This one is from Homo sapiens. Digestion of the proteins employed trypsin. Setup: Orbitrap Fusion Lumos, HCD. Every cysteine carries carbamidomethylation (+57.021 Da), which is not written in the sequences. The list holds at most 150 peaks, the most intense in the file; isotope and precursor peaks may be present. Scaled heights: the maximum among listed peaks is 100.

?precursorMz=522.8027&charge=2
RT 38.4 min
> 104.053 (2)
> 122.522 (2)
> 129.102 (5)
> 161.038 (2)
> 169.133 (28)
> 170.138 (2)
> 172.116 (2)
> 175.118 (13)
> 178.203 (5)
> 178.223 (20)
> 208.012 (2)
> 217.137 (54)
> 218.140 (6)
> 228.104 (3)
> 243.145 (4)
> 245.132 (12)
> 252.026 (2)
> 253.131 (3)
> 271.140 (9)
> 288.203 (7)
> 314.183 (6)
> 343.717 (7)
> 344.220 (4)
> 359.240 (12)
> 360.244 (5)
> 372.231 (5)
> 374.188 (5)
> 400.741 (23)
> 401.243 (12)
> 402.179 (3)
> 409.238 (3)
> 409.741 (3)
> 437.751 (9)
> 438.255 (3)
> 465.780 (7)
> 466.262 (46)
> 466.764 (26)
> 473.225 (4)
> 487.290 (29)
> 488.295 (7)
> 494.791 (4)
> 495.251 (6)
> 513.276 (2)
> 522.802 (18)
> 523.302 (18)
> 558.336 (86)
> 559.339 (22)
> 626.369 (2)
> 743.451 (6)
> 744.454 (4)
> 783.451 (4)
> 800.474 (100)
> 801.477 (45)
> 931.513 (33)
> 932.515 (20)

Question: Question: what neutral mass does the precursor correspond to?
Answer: From (m/z − 1.00728) × 2 we get 1043.591 Da.

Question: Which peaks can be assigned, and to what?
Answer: 175.118 y1 +R, 288.203 y2 +L, 359.240 y3 +A, 558.336 y5 +AQ, 800.474 y6 +K(gg), 400.741 y6^2+, 931.513 y7 +M, 466.262 y7^2+, 245.132 b2 +IM, 783.451 y6-NH3, 217.137 a2, 522.802 precursor^2+, 271.140 internal AQA, 314.183 internal K(gg)A, 374.188 internal MK(gg), 513.276 internal K(gg)AQA, 104.053 imm(M), 218.140 a2 isotope, 360.244 y3 isotope, 401.243 y6^2+ isotope, 466.764 y7^2+ isotope, 523.302 precursor^2+ isotope, 559.339 y5 isotope, 801.477 y6 isotope, 932.515 y7 isotope

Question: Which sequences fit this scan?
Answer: IMK(gg)AQALR (very strong, 99%)